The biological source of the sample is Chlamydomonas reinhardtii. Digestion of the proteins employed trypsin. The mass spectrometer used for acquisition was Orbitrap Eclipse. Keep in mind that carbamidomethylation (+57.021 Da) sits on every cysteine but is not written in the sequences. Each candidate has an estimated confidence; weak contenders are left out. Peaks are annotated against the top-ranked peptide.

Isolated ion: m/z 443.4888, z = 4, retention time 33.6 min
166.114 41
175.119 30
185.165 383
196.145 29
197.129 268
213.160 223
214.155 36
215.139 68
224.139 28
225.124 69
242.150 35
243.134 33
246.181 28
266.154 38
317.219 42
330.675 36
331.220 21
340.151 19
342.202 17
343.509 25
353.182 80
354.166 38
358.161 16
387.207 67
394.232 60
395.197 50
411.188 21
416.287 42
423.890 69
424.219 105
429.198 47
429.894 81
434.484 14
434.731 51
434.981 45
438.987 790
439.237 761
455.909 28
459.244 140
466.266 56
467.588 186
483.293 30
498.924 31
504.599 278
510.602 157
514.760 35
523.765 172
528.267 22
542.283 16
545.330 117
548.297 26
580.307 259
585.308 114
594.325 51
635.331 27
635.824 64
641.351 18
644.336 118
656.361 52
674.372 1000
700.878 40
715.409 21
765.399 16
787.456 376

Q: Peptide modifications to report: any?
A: None to report.

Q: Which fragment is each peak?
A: y(1) 175.119; y(2) 331.220; y(2)²⁺ 166.114; y(4)²⁺ 266.154; y(5)²⁺ 330.675; y(6)²⁺ 395.197; y(7)²⁺ 459.244; y(8)²⁺ 523.765; y(9)²⁺ 580.307; y(9)³⁺ 387.207; y(10)²⁺ 644.336; y(10)³⁺ 429.894; y(11)²⁺ 700.878; y(11)³⁺ 467.588; y(12)²⁺ 765.399; y(12)³⁺ 510.602; y(13)³⁺ 548.297; b(2) 242.150; y(8)-H2O²⁺ 514.760; y(10)-H2O²⁺ 635.331; y(10)-NH3²⁺ 635.824; b(2)-H2O 224.139; b(2)-NH3 225.124; b(3)-H2O 353.182; b(3)-NH3 354.166; b(4)-H2O 466.266; b(5)-H2O 594.325; a(2) 214.155; parent-H2O⁴⁺ 438.987; parent-NH3⁴⁺ 439.237; internal LE-CO 215.139; internal LE 243.134

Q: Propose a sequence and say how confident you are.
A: QLELQLEKEEAERR
ID confidence: 0.99

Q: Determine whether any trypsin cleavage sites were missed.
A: Missed after K8 and R13; count 2.

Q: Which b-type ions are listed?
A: b2.